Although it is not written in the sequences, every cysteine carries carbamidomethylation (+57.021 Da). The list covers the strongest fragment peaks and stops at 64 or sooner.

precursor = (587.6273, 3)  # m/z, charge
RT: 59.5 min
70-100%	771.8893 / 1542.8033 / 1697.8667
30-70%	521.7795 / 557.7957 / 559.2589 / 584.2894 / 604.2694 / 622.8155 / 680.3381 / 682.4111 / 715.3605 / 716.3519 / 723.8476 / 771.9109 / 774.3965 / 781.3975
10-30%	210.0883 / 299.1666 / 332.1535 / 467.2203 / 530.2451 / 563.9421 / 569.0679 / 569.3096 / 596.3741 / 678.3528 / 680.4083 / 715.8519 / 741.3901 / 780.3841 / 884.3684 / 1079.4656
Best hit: AM(ox)LANMACSLIEHKR 90%
Theoretical neutral mass: 1759.8532 Da; Precursor error: +3.9 ppm; Share of listed intensity explained: 36%; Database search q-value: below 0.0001; Source protein: Large ribosomal subunit protein bL17 (rplQ, A5FN14); Order taken from the database: A1-M2, A4-N5, M6-A7, C8-L10, E12-R15
Peak assignments: 569.3096: y4 | 682.4111: y5 | 521.7795: y8^2+ | 622.8155: y10^2+ | 715.3605: y12^2+ | 1542.8033: y13 | 771.8893: y13^2+ | 1079.4656: b10 | 584.2894: b6-CH4SO

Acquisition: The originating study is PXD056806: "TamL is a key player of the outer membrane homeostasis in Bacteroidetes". Sample origin: Flavobacterium johnsoniae. Recorded for this sample: medium: CYE medium. The proteins were cleaved with trypsin. Run on timsTOF Pro.